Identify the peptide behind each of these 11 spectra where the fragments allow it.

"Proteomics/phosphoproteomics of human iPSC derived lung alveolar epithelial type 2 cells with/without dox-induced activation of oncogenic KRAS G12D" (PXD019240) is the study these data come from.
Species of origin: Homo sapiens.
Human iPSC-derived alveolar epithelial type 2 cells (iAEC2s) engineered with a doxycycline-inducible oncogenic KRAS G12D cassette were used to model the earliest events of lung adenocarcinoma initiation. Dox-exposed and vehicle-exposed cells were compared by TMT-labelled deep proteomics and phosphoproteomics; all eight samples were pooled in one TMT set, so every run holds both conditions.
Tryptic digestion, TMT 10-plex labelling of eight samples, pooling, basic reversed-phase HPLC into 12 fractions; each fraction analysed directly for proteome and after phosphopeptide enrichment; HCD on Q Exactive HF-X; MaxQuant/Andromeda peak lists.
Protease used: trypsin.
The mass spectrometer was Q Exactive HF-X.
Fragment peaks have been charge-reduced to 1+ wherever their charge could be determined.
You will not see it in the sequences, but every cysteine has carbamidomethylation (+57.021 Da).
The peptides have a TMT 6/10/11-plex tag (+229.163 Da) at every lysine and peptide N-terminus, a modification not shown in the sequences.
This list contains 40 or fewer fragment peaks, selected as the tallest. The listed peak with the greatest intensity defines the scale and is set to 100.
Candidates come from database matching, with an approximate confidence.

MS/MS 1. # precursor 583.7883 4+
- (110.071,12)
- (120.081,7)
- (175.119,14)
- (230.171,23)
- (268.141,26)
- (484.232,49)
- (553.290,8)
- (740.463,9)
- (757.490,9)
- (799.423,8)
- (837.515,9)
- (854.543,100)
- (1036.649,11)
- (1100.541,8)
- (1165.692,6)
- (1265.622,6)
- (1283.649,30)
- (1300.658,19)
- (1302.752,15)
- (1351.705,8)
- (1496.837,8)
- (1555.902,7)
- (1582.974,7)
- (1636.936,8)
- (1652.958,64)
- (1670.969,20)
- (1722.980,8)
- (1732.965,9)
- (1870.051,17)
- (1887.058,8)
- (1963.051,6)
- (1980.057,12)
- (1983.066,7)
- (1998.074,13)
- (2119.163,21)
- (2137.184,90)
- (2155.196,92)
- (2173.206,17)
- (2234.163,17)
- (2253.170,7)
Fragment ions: -
Rank 1: no peptide assigned
Precursor neutral mass: 2331.124 Da

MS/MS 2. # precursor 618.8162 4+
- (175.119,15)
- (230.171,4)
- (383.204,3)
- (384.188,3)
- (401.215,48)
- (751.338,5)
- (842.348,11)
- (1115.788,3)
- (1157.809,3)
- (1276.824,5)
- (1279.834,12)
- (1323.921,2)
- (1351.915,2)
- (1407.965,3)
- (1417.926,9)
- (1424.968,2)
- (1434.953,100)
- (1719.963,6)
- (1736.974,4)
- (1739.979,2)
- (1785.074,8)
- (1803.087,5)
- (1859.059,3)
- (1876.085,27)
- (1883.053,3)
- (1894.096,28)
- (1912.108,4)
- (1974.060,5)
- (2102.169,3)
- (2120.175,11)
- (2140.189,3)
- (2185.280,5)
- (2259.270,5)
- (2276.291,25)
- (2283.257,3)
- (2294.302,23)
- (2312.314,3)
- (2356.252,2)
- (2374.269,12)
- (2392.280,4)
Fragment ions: 175.119 y_1 +R, 401.215 y_3 +PE, 1157.809 b_4, 1351.915 b_6 +PP, 383.204 y_3-H2O, 384.188 y_3-NH3, 842.348 y_7-H3PO4, 1434.953 b_7-H3PO4, 1859.059 b_10-H3PO4, 1974.060 b_11-H3PO4, 1323.921 a_6, 230.171 whole tag
Rank 1: KGKRPPT[Phospho]PCS[Phospho]DPER
Est. probability: 90%
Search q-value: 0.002; Precursor neutral mass: 2471.236 Da; Residues the ladder does not order: K1-R4, T7-D11, P12-E13

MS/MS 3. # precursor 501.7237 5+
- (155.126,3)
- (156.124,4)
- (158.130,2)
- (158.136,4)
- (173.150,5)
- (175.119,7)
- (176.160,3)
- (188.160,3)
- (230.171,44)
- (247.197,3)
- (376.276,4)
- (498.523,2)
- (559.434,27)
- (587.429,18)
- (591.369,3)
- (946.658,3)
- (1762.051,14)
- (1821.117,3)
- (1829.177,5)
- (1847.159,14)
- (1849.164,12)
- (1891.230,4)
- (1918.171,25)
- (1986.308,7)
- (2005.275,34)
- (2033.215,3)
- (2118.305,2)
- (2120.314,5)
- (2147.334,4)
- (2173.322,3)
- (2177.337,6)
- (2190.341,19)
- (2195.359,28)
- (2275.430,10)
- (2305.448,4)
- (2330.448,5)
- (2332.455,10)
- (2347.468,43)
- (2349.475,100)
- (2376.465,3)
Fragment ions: 376.276 y_1 +K, 591.369 y_3 +NT, 1821.117 y_10, 1918.171 y_11 +P, 587.429 b_1 +K, 559.434 a_1, 230.171 whole tag
Rank 1: KPSATQQKKNTK
Est. probability: 75%
Alternative assignments: something else (25%)
Precursor neutral mass: 2503.582 Da

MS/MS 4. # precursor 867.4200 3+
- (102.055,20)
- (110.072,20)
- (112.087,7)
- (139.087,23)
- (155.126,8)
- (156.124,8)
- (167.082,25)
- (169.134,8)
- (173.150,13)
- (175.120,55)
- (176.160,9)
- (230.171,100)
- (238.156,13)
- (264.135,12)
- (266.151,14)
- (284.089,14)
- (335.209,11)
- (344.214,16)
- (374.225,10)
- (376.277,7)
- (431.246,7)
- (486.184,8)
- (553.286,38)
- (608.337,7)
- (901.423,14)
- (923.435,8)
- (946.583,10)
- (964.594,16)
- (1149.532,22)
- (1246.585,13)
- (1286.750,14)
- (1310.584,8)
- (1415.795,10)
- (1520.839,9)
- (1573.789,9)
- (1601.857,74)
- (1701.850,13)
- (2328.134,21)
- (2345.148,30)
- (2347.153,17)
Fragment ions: 175.120 y_1 +R, 1286.750 y_9, 1415.795 y_10 +E, 1601.857 y_12 +GE, 344.214 b_1 +N, 431.246 b_2 +S, 901.423 b_7-H3PO4, 1573.789 b_11-H3PO4, 1701.850 b_12-H3PO4, 102.055 imm E, 112.087 imm R-NH3, 230.171 whole tag
Rank 1: NSGT[Phospho]QSDGEEKQPGLVMER
Est. probability: 55%
Alternative assignments: NSGTQS[Phospho]DGEEKQPGLVMER (30%); something else (15%)
These differ only in where the modification sits.
Precursor neutral mass: 2599.238 Da

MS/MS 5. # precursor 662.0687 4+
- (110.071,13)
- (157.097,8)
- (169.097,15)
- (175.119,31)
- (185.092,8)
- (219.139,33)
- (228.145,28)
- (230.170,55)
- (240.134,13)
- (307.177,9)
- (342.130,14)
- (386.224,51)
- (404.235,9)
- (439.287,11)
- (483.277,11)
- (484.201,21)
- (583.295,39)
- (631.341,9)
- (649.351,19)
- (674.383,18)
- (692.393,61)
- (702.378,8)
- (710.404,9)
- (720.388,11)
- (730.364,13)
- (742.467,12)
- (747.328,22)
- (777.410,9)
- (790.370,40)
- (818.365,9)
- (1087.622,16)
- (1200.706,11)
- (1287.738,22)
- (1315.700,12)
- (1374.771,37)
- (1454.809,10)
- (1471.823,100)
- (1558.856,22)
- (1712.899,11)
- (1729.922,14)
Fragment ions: 175.119 y_1 +R, 583.295 y_5, 730.364 y_6 +F, 1087.622 y_7 +K, 1200.706 y_8 +L, 1287.738 y_9 +S, 1374.771 y_10 +S, 1471.823 y_11 +P, 1558.856 y_12 +S, 1729.922 y_14 +GN, 484.201 b_2 +SS[Phospho], 1454.809 y_11-NH3, 1712.899 y_14-NH3, 386.224 b_2-H3PO4, 483.277 b_3-H3PO4, 747.328 b_5-H3PO4, 818.365 b_6-H3PO4, 157.097 internal-SP-CO, 185.092 internal-SP, 742.467 internal-PSSLK, 110.071 imm H, 230.170 whole tag
Rank 1: SS[Phospho]PPS[Phospho]AGNSPSSLKFPSSHR
Est. probability: 60%
Alternative assignments: S[Phospho]SPPS[Phospho]AGNSPSSLKFPSSHR (35%)
These differ only in where the modification sits.
Precursor neutral mass: 2644.246 Da

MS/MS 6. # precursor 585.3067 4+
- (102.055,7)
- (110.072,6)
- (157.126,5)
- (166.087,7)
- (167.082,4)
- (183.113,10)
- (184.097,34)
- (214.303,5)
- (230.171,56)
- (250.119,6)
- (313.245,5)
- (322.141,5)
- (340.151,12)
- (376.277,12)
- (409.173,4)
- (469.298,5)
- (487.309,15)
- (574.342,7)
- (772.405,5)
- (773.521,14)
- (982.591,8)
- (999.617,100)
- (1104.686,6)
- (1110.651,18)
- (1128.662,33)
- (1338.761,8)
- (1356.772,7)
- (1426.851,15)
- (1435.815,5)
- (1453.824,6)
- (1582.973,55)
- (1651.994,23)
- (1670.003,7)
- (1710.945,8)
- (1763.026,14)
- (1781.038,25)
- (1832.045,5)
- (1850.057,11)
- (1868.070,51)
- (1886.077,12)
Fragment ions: -
Rank 1: no peptide assigned
Precursor neutral mass: 2337.198 Da

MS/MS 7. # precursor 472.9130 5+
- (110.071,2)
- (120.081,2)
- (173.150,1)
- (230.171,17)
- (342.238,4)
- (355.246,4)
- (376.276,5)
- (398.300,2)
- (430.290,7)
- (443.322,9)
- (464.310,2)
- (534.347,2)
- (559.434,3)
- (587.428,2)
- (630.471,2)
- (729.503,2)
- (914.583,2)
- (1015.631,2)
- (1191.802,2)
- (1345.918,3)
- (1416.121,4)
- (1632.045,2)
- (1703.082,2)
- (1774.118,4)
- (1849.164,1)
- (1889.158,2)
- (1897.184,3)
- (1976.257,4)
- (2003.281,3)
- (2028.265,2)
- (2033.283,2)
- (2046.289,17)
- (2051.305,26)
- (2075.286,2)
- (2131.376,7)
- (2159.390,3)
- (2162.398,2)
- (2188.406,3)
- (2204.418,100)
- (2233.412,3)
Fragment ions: -
Rank 1: unknown
Precursor neutral mass: 2359.529 Da

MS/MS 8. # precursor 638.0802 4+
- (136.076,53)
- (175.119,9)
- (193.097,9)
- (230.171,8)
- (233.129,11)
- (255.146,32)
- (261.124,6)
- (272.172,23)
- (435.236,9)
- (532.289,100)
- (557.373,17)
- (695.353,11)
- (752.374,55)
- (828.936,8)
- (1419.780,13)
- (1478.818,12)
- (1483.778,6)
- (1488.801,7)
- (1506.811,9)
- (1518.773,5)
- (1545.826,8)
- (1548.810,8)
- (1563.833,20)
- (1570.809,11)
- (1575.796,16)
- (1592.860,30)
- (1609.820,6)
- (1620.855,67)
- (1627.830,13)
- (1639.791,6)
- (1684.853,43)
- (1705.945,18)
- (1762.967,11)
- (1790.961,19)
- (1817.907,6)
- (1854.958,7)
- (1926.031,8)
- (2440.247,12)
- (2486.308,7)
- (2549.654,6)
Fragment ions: -
Rank 1: no peptide assigned
Precursor neutral mass: 2548.292 Da

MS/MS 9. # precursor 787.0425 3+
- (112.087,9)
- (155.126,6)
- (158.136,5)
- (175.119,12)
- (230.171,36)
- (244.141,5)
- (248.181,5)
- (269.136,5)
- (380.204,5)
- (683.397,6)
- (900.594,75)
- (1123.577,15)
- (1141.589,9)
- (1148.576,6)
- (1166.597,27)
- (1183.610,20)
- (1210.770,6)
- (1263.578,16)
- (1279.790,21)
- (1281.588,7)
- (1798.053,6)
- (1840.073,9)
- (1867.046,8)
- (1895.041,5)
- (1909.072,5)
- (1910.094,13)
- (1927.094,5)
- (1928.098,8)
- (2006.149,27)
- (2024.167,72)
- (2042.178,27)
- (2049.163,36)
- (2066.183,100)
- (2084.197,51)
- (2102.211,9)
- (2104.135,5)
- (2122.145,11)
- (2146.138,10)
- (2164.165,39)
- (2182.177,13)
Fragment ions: -
Rank 1: unknown
Precursor neutral mass: 2358.106 Da

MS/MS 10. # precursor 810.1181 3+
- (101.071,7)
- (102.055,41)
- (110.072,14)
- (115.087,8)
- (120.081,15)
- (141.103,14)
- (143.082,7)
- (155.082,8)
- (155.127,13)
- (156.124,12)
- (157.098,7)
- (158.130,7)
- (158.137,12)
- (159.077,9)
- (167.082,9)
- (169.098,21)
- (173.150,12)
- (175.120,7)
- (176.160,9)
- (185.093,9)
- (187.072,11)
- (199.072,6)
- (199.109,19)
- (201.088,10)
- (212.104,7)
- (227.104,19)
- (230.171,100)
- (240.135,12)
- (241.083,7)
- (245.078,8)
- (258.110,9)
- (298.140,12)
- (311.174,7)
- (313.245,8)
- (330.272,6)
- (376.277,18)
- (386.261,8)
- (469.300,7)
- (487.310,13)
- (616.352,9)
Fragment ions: -
Rank 1: unknown
Precursor neutral mass: 2427.332 Da

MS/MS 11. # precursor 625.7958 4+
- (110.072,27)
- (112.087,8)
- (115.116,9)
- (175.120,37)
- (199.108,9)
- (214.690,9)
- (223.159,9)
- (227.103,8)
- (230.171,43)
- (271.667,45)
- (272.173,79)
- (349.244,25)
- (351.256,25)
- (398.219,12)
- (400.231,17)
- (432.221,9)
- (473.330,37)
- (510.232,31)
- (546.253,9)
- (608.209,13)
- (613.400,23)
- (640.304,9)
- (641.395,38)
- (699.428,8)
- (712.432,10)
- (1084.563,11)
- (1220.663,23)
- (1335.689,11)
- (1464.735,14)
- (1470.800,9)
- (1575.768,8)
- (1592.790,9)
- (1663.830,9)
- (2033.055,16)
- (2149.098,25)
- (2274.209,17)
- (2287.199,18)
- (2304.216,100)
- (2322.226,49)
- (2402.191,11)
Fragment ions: 175.120 y_1 +R, 272.173 y_2 +P, 640.304 b_3 +RSS[Phospho], 398.219 y_4-H3PO4, 1220.663 y_10-H3PO4, 1335.689 y_11-H3PO4, 1464.735 y_12-H3PO4, 1592.790 y_13-H3PO4, 1663.830 y_14-H3PO4, 271.667 b_3-H3PO4++, 641.395 b_4-H3PO4, 712.432 b_5-H3PO4, 1084.563 b_8-H3PO4, 112.087 imm R-NH3, 230.171 whole tag
Rank 1: RSS[Phospho]VAQEDSKSSGFGS[Phospho]PR
Est. probability: 65%
Alternative assignments: RS[Phospho]SVAQEDSKSSGFGS[Phospho]PR (30%)
These differ only in where the modification sits.
Precursor neutral mass: 2499.154 Da